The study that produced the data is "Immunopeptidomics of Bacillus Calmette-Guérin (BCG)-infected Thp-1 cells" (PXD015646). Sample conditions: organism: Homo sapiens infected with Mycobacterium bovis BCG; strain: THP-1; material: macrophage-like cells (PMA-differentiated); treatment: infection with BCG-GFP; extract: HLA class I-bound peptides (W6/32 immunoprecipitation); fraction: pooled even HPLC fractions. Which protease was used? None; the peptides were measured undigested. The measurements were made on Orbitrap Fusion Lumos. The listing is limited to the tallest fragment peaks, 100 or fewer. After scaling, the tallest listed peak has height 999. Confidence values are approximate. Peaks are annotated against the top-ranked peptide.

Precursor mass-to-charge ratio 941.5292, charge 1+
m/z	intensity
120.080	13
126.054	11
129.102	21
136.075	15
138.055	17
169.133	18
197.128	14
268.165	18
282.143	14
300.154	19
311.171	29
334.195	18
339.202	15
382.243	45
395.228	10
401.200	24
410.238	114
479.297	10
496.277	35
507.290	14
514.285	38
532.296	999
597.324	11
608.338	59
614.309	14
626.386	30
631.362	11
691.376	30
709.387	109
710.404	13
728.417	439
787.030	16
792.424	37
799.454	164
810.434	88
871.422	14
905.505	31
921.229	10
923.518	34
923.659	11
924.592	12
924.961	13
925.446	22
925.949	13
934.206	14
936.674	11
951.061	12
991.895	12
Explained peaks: 334.195 y(3), 532.296 y(5), 631.362 y(6), 728.417 y(7), 799.454 y(8), 311.171 b(4), 410.238 b(5), 507.290 b(6), 608.338 b(7), 709.387 b(8), 810.434 b(9), 514.285 y(5)-H2O, 710.404 y(7)-H2O, 691.376 b(8)-H2O, 792.424 b(9)-H2O, 382.243 a(5), 479.297 a(6), 923.518 precursor-H2O, 169.133 int. PV-CO, 197.128 int. PV, 268.165 int. APV, 282.143 int. PTT-H2O, 300.154 int. PTT, 339.202 int. AAPV, 395.228 int. PVPT, 401.200 int. PTTT, 496.277 int. PVPTT, 597.324 int. PVPTTT
Shortlist:
* AAAPVPTTTL (prob. 99%)
Modifications: none
Elemental formula: C42H72N10O14
Bonds covered: 8 of 9
Measured neutral mass: 940.522 Da